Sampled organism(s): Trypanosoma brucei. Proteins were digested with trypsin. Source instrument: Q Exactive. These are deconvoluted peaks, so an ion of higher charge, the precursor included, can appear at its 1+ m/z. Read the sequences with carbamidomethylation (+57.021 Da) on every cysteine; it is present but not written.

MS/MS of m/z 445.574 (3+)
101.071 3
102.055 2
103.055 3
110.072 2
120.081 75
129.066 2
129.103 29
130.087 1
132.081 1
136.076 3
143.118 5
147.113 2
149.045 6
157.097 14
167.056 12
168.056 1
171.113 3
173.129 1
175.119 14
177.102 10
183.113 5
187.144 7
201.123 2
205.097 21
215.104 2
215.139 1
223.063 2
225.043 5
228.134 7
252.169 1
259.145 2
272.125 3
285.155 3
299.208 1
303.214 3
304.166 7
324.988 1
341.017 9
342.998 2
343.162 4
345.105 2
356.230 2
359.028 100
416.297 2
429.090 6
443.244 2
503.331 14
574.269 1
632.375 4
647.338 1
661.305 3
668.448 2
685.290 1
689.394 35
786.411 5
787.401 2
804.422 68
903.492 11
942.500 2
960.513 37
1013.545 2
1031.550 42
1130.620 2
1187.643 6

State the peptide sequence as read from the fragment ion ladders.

A neutral mass of 1333.700 Da follows from the precursor at m/z 445.574 with charge 3+.

Take water plus a proton (19.018) as the start and read the y series from the C-terminus:
y1 175.119: +156.101 = R
y2 303.214: +128.095 = K
y3 416.297: +113.083 = L/I
y4 503.331: +87.034 = S
y5 632.375: +129.044 = E
y6 689.394: +57.019 = G
y7 804.422: +115.028 = D
y8 903.492: +99.070 = V
y9 960.513: +57.021 = G
y10 1031.550: +71.037 = A
y11 1130.620: +99.070 = V
y12 1187.643: +57.023 = G
Gap from the last y ion to MH+: 147.06 = F

In the b series, reading runs from the N-terminus and begins at a proton (1.007):
b2 205.097: +204.090 = possibly F + G
b3 304.166: +99.069 = V

The peptide in the match is FGVAGVDGESLKR, at 1333.699 Da by calculation. Note that the steps do not separate L from I.

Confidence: confident
Assigned peaks:
101.07  internal AG-28
102.06  imm. E
120.08  imm. F
129.07  internal AG
129.10  internal GV-28
143.12  internal VA-28
157.10  internal GV
171.11  internal VA
173.13  internal SL-28
175.12  y1
177.10  a2
183.11  internal SL-18
201.12  internal SL
205.10  b2
215.10  internal VD
228.13  internal GVA
252.17  y4^2+
272.13  internal GVD
285.16  internal GVAG
303.21  y2
304.17  b3
343.16  internal AGVD
416.30  y3
443.24  y8-18^2+
503.33  y4
632.38  y5
689.39  y6
786.41  y7-18
787.40  y7-17
804.42  y7
903.49  y8
942.50  y9-18
960.51  y9
1013.55  y10-18
1031.55  y10
1130.62  y11
1187.64  y12